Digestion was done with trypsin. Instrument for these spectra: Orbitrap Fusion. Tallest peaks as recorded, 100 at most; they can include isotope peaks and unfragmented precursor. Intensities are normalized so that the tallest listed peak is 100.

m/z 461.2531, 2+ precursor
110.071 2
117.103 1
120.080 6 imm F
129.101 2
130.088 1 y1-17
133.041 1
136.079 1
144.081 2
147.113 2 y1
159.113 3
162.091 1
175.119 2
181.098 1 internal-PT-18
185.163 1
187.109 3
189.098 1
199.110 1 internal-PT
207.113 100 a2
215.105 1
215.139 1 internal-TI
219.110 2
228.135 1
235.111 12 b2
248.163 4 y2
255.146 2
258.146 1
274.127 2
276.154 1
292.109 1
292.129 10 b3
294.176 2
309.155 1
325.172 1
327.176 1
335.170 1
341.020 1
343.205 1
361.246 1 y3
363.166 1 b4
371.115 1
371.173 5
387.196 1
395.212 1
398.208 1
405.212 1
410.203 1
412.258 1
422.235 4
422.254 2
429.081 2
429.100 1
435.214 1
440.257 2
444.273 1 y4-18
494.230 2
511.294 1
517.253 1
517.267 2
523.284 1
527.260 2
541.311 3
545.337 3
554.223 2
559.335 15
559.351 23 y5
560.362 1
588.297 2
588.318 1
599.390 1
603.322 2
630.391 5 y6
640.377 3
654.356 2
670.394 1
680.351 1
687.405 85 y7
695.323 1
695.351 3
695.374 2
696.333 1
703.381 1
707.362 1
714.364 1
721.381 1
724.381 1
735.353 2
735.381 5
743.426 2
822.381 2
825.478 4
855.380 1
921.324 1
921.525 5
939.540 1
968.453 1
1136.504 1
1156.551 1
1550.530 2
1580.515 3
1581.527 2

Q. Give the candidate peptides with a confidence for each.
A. SFGAPTITK 99%